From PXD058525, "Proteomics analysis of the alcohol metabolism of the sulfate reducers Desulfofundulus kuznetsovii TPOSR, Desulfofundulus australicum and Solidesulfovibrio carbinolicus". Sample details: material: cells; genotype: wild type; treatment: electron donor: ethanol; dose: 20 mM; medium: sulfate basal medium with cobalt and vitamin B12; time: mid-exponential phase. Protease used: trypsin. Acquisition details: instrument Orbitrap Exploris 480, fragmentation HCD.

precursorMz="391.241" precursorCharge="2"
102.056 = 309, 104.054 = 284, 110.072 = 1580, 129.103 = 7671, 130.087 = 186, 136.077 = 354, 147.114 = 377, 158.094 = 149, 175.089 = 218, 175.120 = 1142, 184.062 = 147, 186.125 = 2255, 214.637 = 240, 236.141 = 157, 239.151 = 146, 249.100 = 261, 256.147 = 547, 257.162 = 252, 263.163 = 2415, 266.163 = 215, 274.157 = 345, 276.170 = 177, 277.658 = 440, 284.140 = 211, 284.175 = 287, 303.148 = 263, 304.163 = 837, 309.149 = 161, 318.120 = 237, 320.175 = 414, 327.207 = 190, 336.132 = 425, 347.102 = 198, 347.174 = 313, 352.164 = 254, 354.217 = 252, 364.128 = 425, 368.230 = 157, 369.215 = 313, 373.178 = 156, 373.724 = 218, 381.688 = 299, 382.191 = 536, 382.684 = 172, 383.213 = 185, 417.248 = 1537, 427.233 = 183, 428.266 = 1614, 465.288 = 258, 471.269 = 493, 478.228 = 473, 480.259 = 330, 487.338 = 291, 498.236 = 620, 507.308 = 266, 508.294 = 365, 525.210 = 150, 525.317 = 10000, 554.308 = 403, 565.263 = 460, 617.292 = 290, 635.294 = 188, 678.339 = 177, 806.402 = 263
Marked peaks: 175.120 = y1 | 428.266 = y4 | 214.637 = y4(2+) | 525.317 = y5 | 263.163 = y5(2+) | 327.207 = y6(2+) | 257.162 = b3 | 354.217 = b4 | 158.094 = y1-17 | 508.294 = y5-17 | 239.151 = b3-18
Possible peptides: {"AGKPPVGR": 0.95}
Mods: none; Chemical formula: C34H60N12O9; Monoisotopic mass: 780.4606 Da; Explained intensity: 37%; Cleavages seen: 4 of 7; Protein: histidine kinase (C3Y92_05210, A0A4V0YQL0); Position in protein: 732-739; Peptide ends: one end was not made by the enzyme; Order taken from the database: A1-G2, P5-G7